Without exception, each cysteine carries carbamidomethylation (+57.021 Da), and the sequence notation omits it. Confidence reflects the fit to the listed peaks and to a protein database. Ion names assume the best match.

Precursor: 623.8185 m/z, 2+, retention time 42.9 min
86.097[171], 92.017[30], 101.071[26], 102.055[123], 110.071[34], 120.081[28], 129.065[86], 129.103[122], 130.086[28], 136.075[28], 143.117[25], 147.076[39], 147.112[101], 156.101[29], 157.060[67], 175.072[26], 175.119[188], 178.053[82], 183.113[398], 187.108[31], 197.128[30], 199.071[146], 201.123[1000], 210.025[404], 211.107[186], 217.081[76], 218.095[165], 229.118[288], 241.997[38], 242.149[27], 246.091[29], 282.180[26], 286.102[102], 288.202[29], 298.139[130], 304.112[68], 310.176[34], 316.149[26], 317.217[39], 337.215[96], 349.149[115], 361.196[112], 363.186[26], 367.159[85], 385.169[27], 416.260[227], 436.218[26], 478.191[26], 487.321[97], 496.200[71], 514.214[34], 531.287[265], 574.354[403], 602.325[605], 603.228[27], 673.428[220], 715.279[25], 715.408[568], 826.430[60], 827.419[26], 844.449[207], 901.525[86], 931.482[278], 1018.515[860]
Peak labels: 175.12 [y1] | 288.20 [y2] | 416.26 [y3] | 531.29 [y4] | 602.33 [y5] | 715.41 [y6] | 844.45 [y7] | 931.48 [y8] | 1018.52 [y9] | 229.12 [b2] | 316.15 [b3] | 827.42 [y7-17] | 211.11 [b2-18] | 298.14 [b3-18] | 385.17 [b4-18] | 514.21 [b5-18] | 102.06 [a1] | 201.12 [a2] | 147.08 [int. SS-28] | 157.06 [int. SS-18] | 175.07 [int. SS] | 187.11 [int. VS] | 199.07 [int. SE-18] | 217.08 [int. SE] | 242.15 [int. QL] | 286.10 [int. SSE-18] | 304.11 [int. SSE] | 86.10 [imm. L/I] | 101.07 [imm. Q]
Proposed sequence: EVSSELADQLR
Estimated confidence: very strong, 99%
Backbone bonds with an ion: 9 of 10; Protein: DUF3710 domain-containing protein (RAM_13250, A0A9R0NV49); Location: 114-124; Organism: Amycolatopsis mediterranei; Precursor neutral mass: 1245.622 Da; Stretches of unproven order: E1-V2

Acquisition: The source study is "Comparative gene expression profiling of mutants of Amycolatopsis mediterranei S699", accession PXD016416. Species sampled: Amycolatopsis mediterranei S699. The peptides result from digestion with trypsin. Instrument = Q Exactive.